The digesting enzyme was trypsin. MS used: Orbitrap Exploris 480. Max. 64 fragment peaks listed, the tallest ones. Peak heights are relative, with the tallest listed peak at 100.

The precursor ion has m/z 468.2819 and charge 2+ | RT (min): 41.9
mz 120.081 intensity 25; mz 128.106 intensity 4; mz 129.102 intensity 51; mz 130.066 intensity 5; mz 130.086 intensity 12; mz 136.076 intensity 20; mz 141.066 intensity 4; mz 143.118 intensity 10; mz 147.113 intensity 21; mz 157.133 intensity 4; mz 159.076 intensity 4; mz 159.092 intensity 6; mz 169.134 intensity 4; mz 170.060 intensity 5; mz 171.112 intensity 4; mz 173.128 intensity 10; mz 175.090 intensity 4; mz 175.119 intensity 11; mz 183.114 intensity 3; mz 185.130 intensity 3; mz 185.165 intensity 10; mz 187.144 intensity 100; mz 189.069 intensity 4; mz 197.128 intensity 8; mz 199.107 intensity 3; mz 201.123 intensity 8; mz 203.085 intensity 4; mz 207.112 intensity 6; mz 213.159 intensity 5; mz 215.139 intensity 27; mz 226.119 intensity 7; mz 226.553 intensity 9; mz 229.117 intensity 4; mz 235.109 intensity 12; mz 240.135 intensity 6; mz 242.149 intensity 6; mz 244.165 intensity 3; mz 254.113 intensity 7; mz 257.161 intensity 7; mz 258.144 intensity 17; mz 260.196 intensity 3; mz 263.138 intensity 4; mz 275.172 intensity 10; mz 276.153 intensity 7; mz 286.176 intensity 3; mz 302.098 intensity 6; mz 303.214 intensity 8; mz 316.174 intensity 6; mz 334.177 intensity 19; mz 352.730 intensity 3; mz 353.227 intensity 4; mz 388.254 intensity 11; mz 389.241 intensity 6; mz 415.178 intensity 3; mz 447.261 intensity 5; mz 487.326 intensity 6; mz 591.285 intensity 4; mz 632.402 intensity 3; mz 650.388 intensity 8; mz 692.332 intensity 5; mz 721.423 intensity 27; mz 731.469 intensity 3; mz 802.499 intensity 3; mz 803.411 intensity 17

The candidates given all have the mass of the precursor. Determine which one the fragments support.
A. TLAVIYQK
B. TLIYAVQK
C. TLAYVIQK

It's C: TLAYVIQK. How many b and y ions does each candidate match? 6 for A, 4 for B and 9 for C.

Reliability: 99%
Identified fragments: 129.10 = y1-18 | 130.09 = y1-17 | 136.08 = imm(Y) | 147.11 = y1 | 157.13 = internal-LA-28 | 185.13 = internal-LA | 185.17 = internal-VI-28 | 187.14 = a2 | 197.13 = b2-18 | 207.11 = internal-AY-28 | 213.16 = internal-VI | 215.14 = b2 | 235.11 = internal-AY | 242.15 = internal-IQ | 244.17 = y4^2+ | 257.16 = y2-18 | 258.14 = y2-17 | 263.14 = internal-YV | 275.17 = y2 | 286.18 = b3 | 334.18 = internal-AYV | 388.25 = y3 | 447.26 = internal-LAYV | 487.33 = y4 | 650.39 = y5 | 721.42 = y6